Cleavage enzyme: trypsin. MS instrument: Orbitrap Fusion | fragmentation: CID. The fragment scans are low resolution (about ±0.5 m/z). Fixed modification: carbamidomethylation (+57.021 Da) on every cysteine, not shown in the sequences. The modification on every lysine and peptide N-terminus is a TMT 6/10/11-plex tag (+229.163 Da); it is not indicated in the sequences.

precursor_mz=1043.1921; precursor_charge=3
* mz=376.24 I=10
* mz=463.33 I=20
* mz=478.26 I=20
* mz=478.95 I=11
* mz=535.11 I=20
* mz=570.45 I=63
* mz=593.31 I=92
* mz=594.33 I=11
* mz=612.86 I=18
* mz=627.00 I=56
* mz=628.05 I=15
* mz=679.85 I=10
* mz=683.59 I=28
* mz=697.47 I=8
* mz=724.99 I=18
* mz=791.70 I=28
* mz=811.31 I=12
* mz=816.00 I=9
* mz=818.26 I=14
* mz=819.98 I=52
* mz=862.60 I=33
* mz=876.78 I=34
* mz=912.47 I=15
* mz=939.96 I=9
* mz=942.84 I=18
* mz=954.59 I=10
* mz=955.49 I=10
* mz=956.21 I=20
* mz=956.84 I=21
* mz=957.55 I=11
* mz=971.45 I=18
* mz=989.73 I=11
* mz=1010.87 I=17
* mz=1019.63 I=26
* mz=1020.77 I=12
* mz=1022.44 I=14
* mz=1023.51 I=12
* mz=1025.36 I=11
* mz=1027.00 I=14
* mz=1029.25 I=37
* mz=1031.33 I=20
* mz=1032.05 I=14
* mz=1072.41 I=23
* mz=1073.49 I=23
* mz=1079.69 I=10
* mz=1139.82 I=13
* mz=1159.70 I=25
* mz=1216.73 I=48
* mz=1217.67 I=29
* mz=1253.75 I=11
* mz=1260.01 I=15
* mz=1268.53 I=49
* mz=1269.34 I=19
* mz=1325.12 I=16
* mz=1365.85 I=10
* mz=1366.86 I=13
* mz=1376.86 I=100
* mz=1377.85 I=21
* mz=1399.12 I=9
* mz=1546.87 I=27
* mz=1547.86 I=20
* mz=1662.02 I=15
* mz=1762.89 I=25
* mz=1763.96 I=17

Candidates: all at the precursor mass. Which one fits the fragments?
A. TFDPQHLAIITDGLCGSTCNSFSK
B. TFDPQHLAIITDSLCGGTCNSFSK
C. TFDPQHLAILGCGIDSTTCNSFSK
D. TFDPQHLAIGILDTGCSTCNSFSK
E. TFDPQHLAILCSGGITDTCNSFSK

Option A: TFDPQHLAIITDGLCGSTCNSFSK.

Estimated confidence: 0.99
Fragment annotation:
* 376.24 = y1
* 463.33 = y2
* 478.26 = b2 or b6 2+
* 535.11 = b7 2+
* 570.45 = b8 2+
* 593.31 = b3
* 594.33 = b3 isotope
* 627.00 = b9 2+
* 683.59 = b10 2+
* 697.47 = y4
* 791.70 = b12 2+
* 819.98 = b13 2+
* 876.78 = b14 2+
* 954.59 = y6-NH3
* 956.84 = b15 2+
* 971.45 = y6
* 1019.63 = b17-H2O 2+
* 1072.41 = y7
* 1139.82 = b8
* 1159.70 = y8
* 1216.73 = y9
* 1217.67 = y9 isotope
* 1268.53 = y21 2+
* 1365.85 = b10
* 1376.86 = b23 2+ or y10
* 1399.12 = y23 2+
* 1546.87 = y12
* 1547.86 = y12 isotope
* 1662.02 = y13
* 1762.89 = y14
* 1763.96 = y14 isotope